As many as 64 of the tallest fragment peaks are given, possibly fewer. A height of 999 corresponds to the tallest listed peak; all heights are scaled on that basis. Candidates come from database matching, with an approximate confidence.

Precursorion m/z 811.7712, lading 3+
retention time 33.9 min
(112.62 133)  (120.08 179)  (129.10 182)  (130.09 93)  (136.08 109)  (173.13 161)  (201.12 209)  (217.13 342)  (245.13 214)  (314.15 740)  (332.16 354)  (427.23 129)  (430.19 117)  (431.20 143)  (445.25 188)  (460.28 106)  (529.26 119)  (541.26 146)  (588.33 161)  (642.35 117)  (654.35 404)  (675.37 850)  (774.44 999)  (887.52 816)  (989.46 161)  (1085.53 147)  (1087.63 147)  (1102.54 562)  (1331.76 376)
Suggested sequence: SLTM[Oxidation]PTLDNIPFSLIVSQDVVK
Match confidence: 0.90
Next best: -
Mods: oxidation on M4 | Calculated monoisotopic mass: 2432.2873 Da | Mass error: +1.9 ppm | Intensity explained: 93% | Cleavages seen: 10 of 21 | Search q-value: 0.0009 | Measured neutral mass: 2432.292 Da | Peptide ends: one end was not made by the enzyme
Interpreted peaks: 173.13: y3++; 460.28: y4; 588.33: y5; 675.37: y6; 774.44: y7; 887.52: y8; 1087.63: y10; 1331.76: y12; 201.12: b2; 989.46: b9; 1102.54: b10; 129.10: y1-H2O; 130.09: y1-NH3; 431.20: b4-H2O; 1085.53: b10-NH3; 217.13: internal PF-CO; 245.13: internal PF; 314.15: internal PFS-H2O; 332.16: internal PFS; 430.19: internal VSQD; 445.25: internal IPFS; 541.26: internal PTLDN; 654.35: internal PTLDNI; 120.08: imm. F

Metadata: Sample source (organism): Homo sapiens. Experimental condition: material: sputum. Proteins were digested with trypsin. Data acquired on Q Exactive HF.